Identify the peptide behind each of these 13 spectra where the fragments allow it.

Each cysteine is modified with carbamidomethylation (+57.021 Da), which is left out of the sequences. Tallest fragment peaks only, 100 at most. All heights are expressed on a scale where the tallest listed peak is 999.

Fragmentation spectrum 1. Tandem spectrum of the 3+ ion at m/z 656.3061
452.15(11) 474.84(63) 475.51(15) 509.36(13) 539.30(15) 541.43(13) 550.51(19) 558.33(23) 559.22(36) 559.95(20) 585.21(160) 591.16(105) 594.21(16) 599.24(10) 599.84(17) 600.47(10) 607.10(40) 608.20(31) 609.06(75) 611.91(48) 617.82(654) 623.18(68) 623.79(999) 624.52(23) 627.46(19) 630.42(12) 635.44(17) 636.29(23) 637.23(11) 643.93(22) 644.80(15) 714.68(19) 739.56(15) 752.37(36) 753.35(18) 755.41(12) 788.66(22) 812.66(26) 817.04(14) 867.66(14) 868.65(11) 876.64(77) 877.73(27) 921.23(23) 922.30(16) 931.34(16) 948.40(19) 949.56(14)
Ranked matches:
#1 RLSALS(ph)GSS(ph)PVVNFGTSK (prob. 55%)
#2 RLS(ph)ALSGSS(ph)PVVNFGTSK (prob. 25%)
#3 RLSALSGS(ph)S(ph)PVVNFGTSK (prob. 10%)
These differ only in where the modification sits.
Fragment assignments for the leading candidate:
752.37  y7
474.84  y9(2+)
558.33  y10(2+)
636.29  y6-NH3
609.06  b12-H3PO4(2+)
623.79  prec-H3PO4(3+)
637.23  y6-NH3 13C
753.35  y7 13C

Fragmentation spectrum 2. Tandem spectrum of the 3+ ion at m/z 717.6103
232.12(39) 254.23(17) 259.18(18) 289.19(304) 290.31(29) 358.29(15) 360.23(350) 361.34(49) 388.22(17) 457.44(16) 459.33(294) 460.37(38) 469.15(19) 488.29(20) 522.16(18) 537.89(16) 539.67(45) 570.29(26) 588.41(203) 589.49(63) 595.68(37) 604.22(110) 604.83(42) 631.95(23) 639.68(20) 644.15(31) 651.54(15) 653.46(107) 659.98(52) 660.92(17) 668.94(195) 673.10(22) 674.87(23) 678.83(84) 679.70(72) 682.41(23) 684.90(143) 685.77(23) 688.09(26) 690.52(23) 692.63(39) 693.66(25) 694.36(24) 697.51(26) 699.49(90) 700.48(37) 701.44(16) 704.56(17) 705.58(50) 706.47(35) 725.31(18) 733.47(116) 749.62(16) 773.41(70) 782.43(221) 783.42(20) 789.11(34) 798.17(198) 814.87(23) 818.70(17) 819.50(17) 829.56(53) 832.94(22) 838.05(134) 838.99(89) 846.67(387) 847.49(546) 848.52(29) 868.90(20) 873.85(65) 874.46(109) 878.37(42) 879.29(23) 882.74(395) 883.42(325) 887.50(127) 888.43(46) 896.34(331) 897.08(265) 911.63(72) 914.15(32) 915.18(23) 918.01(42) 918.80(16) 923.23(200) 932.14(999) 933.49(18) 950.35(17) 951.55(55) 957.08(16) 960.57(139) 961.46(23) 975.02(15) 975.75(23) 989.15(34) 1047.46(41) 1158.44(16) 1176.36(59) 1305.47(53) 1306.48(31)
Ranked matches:
#1 SNRYS(ph)DEDEEEEEVAGGR (prob. 85%)
#2 S(ph)NRYSDEDEEEEEVAGGR (prob. 15%)
These differ only in where the modification sits.
Bonds covered: 9 of 17
Fragment assignments for the leading candidate:
232.12  y2
289.19  y3
360.23  y4
459.33  y5
588.41  y6
488.29  y9(2+)
674.87  y12(2+)
1047.46  b8
1176.36  b9
1305.47  b10
653.46  b10(2+)
782.43  b12(2+)
896.34  b14(2+)
932.14  b15(2+)
960.57  b16(2+)
539.67  b9-H3PO4(2+)
604.22  b10-H3PO4(2+)
668.94  b11-H3PO4(2+)
733.47  b12-H3PO4(2+)
798.17  b13-H3PO4(2+)
838.05  b13-H2O(2+)
887.50  b14-H2O(2+)
882.74  b15-H3PO4(2+)
911.63  b16-H3PO4(2+)
846.67  b13(2+) or y8
923.23  b15-H2O(2+) or b15-NH3(2+)
684.90  prec-H3PO4(3+)
361.34  y4 13C
460.37  y5 13C
589.49  y6 13C
1306.48  b10 13C

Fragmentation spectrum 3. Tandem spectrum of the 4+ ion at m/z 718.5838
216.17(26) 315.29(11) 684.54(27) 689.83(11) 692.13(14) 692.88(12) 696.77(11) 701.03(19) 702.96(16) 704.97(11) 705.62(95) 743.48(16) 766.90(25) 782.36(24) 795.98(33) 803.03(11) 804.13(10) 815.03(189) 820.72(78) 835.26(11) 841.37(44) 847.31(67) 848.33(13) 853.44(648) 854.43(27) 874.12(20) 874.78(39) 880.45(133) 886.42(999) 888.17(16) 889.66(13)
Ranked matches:
#1 SQVDGSTEQS(ph)PKLESASSTEPEELKK (prob. 35%)
#2 SQVDGSTEQSPKLES(ph)ASSTEPEELKK (prob. 15%)
#3 SQVDGSTEQSPKLESAS(ph)STEPEELKK (prob. 15%)
#4 SQVDGSTEQSPKLESASS(ph)TEPEELKK (prob. 15%)
#5 another sequence or form (prob. 20%)
These differ only in where the modification sits.
Fragment assignments for the leading candidate:
766.90  y20(3+)
795.98  y21(3+)
815.03  y22(3+)
853.44  y23(3+)
886.42  y24(3+)
216.17  b2
782.36  y22-H3PO4(3+)
820.72  y23-H3PO4(3+)
880.45  y24-H2O(3+) or y24-NH3(3+)

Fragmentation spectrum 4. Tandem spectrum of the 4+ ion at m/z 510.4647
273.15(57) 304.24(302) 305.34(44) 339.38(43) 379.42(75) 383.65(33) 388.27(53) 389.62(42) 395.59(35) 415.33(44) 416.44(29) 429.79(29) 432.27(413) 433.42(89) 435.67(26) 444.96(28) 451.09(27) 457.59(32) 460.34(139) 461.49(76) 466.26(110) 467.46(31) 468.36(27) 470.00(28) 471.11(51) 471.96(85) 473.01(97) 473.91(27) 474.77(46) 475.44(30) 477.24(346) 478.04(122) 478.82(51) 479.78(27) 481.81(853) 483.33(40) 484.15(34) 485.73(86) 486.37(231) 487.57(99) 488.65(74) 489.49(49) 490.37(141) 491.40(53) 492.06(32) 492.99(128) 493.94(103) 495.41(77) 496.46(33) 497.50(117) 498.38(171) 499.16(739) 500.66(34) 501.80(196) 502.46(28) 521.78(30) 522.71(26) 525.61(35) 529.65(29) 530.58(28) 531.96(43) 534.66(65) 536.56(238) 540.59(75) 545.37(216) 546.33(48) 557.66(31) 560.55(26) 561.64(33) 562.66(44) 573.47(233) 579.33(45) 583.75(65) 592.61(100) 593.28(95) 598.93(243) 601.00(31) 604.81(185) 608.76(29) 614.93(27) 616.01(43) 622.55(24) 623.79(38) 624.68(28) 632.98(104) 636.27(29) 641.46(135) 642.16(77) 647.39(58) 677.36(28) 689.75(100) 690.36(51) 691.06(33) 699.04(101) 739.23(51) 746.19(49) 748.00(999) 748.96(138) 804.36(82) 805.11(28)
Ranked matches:
#1 VQEHNS(ph)PRSS(ph)PDLQER (prob. 65%)
#2 VQEHNS(ph)PRS(ph)SPDLQER (prob. 20%)
#3 VQEHNSPRS(ph)S(ph)PDLQER (prob. 15%)
These differ only in where the modification sits.
Fragment assignments for the leading candidate:
304.24  y2
432.27  y3
545.37  y4
604.81  y14(3+)
748.00  b12(2+)
499.16  b12(3+)
804.36  b13(2+)
477.24  b4-NH3
677.36  b6-H3PO4
699.04  b12-H3PO4(2+)
632.98  y10(2+) or b10-H2O(2+)
486.37  prec-H3PO4(4+)
433.42  y3 13C
478.04  b4-NH3 13C
546.33  y4 13C

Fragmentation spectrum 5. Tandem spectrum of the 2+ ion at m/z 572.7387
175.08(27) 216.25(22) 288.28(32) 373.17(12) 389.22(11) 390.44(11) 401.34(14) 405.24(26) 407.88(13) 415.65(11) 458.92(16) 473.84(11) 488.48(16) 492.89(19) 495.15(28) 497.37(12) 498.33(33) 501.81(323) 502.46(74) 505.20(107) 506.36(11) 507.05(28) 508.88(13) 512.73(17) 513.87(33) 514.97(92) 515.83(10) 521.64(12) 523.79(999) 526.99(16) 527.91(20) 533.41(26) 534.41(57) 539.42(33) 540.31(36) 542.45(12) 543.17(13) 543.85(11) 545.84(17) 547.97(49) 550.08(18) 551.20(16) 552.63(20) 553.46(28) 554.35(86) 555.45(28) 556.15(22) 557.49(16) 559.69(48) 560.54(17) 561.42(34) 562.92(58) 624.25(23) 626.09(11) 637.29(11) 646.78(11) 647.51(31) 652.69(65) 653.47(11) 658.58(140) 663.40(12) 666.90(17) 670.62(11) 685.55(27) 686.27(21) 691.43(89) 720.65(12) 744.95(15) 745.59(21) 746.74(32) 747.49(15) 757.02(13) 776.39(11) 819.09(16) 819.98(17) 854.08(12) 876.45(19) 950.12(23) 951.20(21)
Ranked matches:
#1 T(ph)SNDLEMVR (prob. 50%)
#2 TS(ph)NDLEMVR (prob. 45%)
These differ only in where the modification sits.
Fragment assignments for the leading candidate:
175.08  y1
405.24  y3
534.41  y4
647.51  y5
498.33  b4
745.59  y6-NH3
523.79  prec-H3PO4(2+)

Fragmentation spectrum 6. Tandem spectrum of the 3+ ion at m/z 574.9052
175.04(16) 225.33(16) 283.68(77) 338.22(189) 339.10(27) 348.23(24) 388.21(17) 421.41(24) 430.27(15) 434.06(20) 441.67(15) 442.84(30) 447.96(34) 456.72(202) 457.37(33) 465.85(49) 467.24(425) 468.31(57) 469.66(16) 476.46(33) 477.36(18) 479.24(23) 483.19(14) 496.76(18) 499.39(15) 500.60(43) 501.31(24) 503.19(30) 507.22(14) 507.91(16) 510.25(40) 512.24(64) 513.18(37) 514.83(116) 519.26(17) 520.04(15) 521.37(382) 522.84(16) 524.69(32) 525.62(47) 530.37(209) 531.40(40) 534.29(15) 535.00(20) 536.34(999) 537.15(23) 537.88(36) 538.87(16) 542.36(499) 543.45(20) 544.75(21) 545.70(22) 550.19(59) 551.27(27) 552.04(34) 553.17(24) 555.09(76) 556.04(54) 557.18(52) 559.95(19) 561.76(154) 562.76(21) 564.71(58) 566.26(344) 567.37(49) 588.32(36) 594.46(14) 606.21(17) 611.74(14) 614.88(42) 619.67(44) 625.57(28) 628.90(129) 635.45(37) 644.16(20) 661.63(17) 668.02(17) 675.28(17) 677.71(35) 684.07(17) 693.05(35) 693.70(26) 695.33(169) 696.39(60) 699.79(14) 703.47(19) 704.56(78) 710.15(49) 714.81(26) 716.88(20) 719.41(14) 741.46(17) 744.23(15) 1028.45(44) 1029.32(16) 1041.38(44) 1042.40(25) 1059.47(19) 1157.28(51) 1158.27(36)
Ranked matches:
#1 SYHISSS(ph)DAEVEYR (prob. 90%)
#2 SYHISS(ph)SDAEVEYR (prob. 10%)
These differ only in where the modification sits.
Bonds covered: 8 of 13
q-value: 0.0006
Protein: Uncharacterized protein At1g76660 (At1g76660, Q9SRE5)
Fragment assignments for the leading candidate:
338.22  y2
467.24  y3
566.26  y4
283.68  y4(2+)
695.33  y5
524.69  y8(2+)
501.31  b4
588.32  b5
479.24  b8(2+)
1028.45  b9
514.83  b9(2+)
628.90  b11(2+)
465.85  b9-H3PO4(2+)
1059.47  b10-H3PO4
530.37  b10-H3PO4(2+)
542.36  prec-H3PO4(3+)
468.31  y3 13C
567.37  y4 13C
696.39  y5 13C
1029.32  b9 13C

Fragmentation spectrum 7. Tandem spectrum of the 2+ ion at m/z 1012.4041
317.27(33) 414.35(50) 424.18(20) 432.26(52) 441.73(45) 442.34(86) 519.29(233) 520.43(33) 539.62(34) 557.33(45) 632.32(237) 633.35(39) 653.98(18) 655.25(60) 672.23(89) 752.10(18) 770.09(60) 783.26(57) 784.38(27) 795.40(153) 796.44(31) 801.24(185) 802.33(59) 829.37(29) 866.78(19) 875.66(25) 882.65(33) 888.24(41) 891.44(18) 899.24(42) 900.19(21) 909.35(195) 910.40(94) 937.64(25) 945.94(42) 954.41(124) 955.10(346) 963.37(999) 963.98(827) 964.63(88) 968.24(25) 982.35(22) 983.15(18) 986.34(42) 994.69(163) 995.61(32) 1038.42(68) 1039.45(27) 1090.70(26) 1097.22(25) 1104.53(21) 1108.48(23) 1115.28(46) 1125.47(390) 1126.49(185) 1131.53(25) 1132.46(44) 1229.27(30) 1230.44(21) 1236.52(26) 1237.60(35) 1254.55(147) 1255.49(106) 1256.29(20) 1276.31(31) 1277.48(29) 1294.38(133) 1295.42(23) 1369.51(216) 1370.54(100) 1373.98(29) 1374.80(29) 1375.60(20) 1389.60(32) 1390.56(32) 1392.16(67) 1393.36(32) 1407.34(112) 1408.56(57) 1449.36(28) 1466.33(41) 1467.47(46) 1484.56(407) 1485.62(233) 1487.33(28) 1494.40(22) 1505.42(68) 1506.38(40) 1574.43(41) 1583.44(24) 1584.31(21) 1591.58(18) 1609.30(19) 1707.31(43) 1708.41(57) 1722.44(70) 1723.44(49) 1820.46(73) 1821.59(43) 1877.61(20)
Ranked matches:
#1 SGES(ph)VDDESENYLSDLGK (prob. 65%)
#2 S(ph)GESVDDESENYLSDLGK (prob. 35%)
These differ only in where the modification sits.
Fragment assignments for the leading candidate:
317.27  y3
432.26  y4
519.29  y5
632.32  y6
795.40  y7
909.35  y8
1038.42  y9
1125.47  y10
1254.55  y11
1369.51  y12
1484.56  y13
655.25  b6
770.09  b7
899.24  b8
986.34  b9
1115.28  b10
1229.27  b11
1505.42  b13
1820.46  b16
1877.61  b17
1108.48  y10-NH3
1236.52  y11-H2O
1467.47  y13-NH3
672.23  b7-H3PO4
752.10  b7-H2O
801.24  b8-H3PO4
888.24  b9-H3PO4
968.24  b9-H2O
1097.22  b10-H2O
1294.38  b12-H3PO4
1494.40  b14-H3PO4
1574.43  b14-H2O
963.37  prec-H3PO4(2+)
520.43  y5 13C
633.35  y6 13C
796.44  y7 13C
802.33  b8-H3PO4 13C
900.19  b8 13C
910.40  y8 13C
1039.45  y9 13C
1126.49  y10 13C
1230.44  b11 13C
1255.49  y11 13C
1295.42  b12-H3PO4 13C
1370.54  y12 13C
1485.62  y13 13C
1506.38  b13 13C
1821.59  b16 13C

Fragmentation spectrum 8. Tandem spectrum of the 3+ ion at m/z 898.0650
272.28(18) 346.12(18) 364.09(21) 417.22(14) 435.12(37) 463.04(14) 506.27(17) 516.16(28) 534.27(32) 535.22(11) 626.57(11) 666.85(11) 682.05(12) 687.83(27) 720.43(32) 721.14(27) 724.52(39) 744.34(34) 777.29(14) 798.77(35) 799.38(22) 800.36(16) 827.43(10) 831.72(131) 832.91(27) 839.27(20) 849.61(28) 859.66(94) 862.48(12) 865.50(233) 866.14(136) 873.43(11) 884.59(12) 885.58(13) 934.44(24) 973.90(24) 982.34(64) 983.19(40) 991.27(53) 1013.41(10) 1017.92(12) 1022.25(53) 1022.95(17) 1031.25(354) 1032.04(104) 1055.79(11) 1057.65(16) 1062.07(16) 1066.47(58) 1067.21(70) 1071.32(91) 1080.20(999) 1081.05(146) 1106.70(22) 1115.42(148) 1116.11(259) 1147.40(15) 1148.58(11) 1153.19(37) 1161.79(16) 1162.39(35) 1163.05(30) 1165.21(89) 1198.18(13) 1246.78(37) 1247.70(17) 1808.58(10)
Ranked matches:
#1 VTYVAPPRPPS(ph)PVHEGSEEGSS(ph)PR (prob. 80%)
#2 VTYVAPPRPPS(ph)PVHEGSEEGS(ph)SPR (prob. 15%)
These differ only in where the modification sits.
Fragment assignments for the leading candidate:
724.52  y13(2+)
1080.20  y19(2+)
720.43  y19(3+)
1115.42  y20(2+)
1165.21  y21(2+)
1246.78  y22(2+)
831.72  y22(3+)
364.09  b3
534.27  b5
991.27  b18(2+)
973.90  y17-H2O(2+)
1066.47  y20-H3PO4(2+)
1106.70  y20-H2O(2+)
516.16  b5-H2O
1162.39  b22-H3PO4(2+)
1031.25  y18(2+) or y19-H3PO4(2+)
1071.32  y19-H2O(2+) or y19-NH3(2+)
865.50  prec-H3PO4(3+)
535.22  b5 13C

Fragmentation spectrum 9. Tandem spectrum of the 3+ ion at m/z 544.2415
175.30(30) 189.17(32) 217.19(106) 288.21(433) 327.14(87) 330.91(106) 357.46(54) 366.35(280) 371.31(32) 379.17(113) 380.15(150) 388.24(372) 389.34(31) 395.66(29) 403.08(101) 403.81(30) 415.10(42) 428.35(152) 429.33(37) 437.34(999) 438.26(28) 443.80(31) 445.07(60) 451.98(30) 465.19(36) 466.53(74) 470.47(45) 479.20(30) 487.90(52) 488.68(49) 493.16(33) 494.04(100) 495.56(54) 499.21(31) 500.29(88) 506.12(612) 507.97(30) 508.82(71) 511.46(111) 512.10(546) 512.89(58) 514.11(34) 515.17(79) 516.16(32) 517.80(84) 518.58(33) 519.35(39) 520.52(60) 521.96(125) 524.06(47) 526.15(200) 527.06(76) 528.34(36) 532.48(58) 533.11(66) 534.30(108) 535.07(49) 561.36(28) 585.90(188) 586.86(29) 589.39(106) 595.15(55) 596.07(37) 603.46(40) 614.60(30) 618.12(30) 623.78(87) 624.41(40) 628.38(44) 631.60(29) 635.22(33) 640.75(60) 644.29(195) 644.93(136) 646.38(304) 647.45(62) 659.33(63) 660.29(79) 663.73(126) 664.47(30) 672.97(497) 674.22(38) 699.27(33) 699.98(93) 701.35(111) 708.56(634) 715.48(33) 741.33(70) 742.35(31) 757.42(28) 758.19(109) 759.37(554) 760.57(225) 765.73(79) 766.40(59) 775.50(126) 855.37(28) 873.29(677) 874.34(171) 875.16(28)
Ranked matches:
#1 TDWDKEVEKASS(ph)R (prob. 70%)
#2 TDWDKEVEKAS(ph)SR (prob. 30%)
These differ only in where the modification sits.
Fragment assignments for the leading candidate:
175.30  y1
500.29  y4
217.19  b2
403.08  b3
646.38  b5
775.50  b6
388.24  b6(2+)
189.17  a2
379.17  y6(2+) or b6-H2O(2+)
647.45  b5 13C

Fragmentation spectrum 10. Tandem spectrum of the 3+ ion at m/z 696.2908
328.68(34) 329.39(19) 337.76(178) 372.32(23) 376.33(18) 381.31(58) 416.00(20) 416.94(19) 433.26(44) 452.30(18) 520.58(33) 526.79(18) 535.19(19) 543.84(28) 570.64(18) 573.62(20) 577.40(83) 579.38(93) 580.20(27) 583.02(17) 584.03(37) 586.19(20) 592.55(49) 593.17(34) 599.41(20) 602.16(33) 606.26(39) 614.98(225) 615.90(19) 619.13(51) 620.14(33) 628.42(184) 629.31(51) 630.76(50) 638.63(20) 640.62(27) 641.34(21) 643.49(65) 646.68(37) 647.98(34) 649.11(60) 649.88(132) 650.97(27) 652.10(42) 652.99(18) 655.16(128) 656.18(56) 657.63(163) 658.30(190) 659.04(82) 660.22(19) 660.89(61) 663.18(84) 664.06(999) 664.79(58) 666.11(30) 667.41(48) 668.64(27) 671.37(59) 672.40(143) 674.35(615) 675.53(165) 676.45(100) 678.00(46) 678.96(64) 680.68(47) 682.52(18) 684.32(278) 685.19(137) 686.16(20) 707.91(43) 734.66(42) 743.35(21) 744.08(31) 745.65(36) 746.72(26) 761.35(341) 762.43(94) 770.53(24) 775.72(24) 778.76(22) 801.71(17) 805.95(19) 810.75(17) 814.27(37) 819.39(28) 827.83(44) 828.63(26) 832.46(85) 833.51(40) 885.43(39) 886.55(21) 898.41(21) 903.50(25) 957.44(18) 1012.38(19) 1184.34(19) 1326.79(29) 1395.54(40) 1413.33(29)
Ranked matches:
#1 RYS(ph)DPAQNGDAASPGSGSNR (prob. 98%)
Bonds covered: 8 of 19
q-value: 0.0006
Fragment assignments:
433.26  y4
577.40  y6
674.35  y7
337.76  y7(2+)
761.35  y8
832.46  y9
903.50  y10
602.16  b4
898.41  b7
628.42  b11(2+)
827.83  b16(2+)
672.40  b6-H3PO4
543.84  b10-H3PO4(2+)
579.38  b11-H3PO4(2+)
614.98  b12-H3PO4(2+)
658.30  b13-H3PO4(2+)
655.16  b12-H2O(2+) or b12-NH3(2+)
675.53  y7 13C
762.43  y8 13C
833.51  y9 13C

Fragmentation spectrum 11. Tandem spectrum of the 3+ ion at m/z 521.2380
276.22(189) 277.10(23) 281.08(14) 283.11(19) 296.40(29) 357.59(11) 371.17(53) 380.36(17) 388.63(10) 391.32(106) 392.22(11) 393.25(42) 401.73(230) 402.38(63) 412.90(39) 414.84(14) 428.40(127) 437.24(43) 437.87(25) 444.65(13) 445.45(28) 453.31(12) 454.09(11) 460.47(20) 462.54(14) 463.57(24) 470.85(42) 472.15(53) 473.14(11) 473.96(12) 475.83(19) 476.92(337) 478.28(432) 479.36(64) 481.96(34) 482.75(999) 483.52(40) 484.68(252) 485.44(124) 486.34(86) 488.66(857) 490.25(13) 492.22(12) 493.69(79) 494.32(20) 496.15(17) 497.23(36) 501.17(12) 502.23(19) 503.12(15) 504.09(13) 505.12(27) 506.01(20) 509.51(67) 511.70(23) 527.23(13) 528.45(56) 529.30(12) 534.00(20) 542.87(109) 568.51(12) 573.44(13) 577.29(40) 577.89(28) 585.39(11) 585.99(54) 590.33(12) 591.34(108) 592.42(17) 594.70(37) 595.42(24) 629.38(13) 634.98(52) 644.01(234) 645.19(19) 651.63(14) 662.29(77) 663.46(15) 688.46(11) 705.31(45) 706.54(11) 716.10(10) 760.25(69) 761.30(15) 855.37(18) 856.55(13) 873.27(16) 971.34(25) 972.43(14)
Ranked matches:
#1 IPHS(ph)SSAPNLSDTR (prob. 40%)
#2 IPHSSS(ph)APNLSDTR (prob. 35%)
#3 IPHSS(ph)SAPNLSDTR (prob. 25%)
These differ only in where the modification sits.
Fragment assignments for the leading candidate:
276.22  y2
391.32  y3
478.28  y4
705.31  y6
401.73  y7(2+)
760.25  b7
542.87  b10(2+)
644.01  b12(2+)
428.40  y8-H2O(2+)
497.23  b4-H2O
662.29  b7-H3PO4
591.34  y5 or b6-H3PO4
488.66  prec-H3PO4(3+)
392.22  y3 13C
479.36  y4 13C
663.46  b7-H3PO4 13C
761.30  b7 13C

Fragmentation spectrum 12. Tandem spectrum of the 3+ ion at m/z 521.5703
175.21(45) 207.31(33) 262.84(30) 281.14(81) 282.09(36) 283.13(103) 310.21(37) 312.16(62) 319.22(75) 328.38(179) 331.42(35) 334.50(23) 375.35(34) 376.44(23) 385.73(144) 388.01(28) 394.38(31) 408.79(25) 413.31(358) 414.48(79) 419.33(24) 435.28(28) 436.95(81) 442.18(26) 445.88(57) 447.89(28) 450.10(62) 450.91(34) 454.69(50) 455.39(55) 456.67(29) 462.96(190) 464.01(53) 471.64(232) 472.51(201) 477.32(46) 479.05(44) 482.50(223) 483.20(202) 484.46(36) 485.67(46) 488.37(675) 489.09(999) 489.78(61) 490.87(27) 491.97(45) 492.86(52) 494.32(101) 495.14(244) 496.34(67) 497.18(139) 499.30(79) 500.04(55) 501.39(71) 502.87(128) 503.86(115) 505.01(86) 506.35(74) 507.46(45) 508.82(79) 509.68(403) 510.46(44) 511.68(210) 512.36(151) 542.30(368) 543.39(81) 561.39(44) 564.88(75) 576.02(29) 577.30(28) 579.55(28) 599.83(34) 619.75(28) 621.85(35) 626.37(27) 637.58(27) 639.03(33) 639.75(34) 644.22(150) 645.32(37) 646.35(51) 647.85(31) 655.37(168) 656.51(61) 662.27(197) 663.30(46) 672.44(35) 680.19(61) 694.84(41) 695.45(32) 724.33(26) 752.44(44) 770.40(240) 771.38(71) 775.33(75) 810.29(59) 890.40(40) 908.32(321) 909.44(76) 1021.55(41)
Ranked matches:
#1 (pyro)-QRS(ph)GSTLDLETHR (prob. 95%)
Bonds covered: 7 of 12
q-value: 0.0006
Fragment assignments:
175.21  y1
312.16  y2
413.31  y3
542.30  y4
655.37  y5
328.38  y5(2+)
770.40  y6
385.73  y6(2+)
680.19  b6
908.32  b8
511.68  b9(2+)
694.84  b12(2+)
662.27  b6-H2O
577.30  b11-H3PO4(2+)
489.09  prec-H3PO4(3+)
414.48  y3 13C
543.39  y4 13C
656.51  y5 13C
663.30  b6-H2O 13C
771.38  y6 13C
909.44  b8 13C

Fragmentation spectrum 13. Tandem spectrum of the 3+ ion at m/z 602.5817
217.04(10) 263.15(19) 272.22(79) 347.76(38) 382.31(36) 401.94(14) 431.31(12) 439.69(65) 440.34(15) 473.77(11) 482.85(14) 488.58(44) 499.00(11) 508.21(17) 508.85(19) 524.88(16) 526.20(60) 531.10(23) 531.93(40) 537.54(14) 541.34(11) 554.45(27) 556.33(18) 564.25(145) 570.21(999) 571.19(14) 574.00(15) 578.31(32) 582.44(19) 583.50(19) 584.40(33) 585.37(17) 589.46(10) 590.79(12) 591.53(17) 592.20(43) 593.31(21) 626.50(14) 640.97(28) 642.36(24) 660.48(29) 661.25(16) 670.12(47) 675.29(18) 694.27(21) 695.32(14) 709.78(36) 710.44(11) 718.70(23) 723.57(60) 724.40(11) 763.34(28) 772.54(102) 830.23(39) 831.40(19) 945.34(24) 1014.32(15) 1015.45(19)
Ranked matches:
#1 FDFLHGIDS(ph)PASS(ph)PR (prob. 50%)
#2 FDFLHGIDS(ph)PAS(ph)SPR (prob. 45%)
These differ only in where the modification sits.
Fragment assignments for the leading candidate:
272.22  y2
526.20  y4
694.27  y6
347.76  y6(2+)
488.58  y8(2+)
772.54  y13(2+)
660.48  b5
945.34  b8
640.97  b11(2+)
439.69  y8-H3PO4(2+)
723.57  y13-H3PO4(2+)
592.20  b11-H3PO4(2+)
718.70  b13-H3PO4(2+)
570.21  prec-H3PO4(3+)

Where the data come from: Species of origin: Arabidopsis thaliana. Guard cell protoplasts stopped with TCA; urea lysis, reduction/alkylation, Lys-C/trypsin digestion, phosphopeptide enrichment by HAMMOC (lactic acid-modified titania); nanoLC-MS/MS on C18, LTQ-Orbitrap, DDA top-10. The peptides come from proteins digested with trypsin. Instrument | LTQ Orbitrap. Fragments were measured at unit resolution, so match them within 0.5 m/z.